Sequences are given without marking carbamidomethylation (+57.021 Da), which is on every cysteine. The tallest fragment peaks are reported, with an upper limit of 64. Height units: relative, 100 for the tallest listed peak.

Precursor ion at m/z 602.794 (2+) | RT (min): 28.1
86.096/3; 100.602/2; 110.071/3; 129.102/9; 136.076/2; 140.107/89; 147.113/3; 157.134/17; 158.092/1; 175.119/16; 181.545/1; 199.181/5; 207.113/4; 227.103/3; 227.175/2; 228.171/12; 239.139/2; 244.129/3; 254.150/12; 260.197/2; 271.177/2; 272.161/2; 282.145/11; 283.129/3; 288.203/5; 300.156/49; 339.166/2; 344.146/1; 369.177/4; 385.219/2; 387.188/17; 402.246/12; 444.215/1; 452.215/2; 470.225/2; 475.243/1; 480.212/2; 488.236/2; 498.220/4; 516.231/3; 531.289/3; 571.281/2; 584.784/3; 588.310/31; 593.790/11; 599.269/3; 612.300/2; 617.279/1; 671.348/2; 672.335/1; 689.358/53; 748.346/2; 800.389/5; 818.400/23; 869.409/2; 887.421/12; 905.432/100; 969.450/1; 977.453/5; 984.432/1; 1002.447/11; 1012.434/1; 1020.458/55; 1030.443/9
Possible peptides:
1. K[+56.0262]DSETGENIR 80%
2. [+56.0262]-KDSETGENIR 10%
The fragments leave the site open.
Protein: Stress-70 protein, mitochondrial (HSPA9, P38646)
Position in protein: 625-634
Observed mass: 1203.573 Da
Identified fragments under the best match:
  905.432 y8
  1020.458 y9
  689.358 y6
  300.156 b2
  588.310 y5
  818.400 y7
  157.134 a1
  387.188 b3
  175.119 y1
  402.246 y3
  887.421 y8-H2O
  593.790 precursor-H2O++
  282.145 b2-H2O
  1002.447 y9-H2O
  288.203 y2
  800.389 y7-H2O
  369.177 b3-H2O
  498.220 b4-H2O
  531.289 y4
  283.129 b2-NH3
  516.231 b4
  86.096 L/I immonium
  599.269 b5-H2O
  385.219 y3-NH3
  488.236 a4
  671.348 y6-H2O
  571.281 y5-NH3
  271.177 y2-NH3
  272.161 a2
  444.215 y8-H2O++
  672.335 y6-NH3
  617.279 b5
  158.092 y1-NH3

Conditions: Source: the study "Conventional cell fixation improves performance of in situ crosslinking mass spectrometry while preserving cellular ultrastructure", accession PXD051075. Species in the dataset: Escherichia coli and Homo sapiens. Live, formaldehyde-fixed or fixed+permeabilized A549 cells labeled with 1 mM NHS ester for 30 min, Tris-quenched, formaldehyde reversed by boiling, SP3 cleanup, trypsin digest, C18 ZipTip; nanoLC C18 50 cm, Orbitrap Eclipse DDA stepped HCD. Sample details: strain: A549; material: cells; treatment: no fixation; dose: 1 mM labeling reagent; time: 30 min labeling; medium: Ham's F-12K with 10% FBS. Proteins were proteolysed with trypsin. The mass spectrometer used was Orbitrap Eclipse, with HCD as the fragmentation method.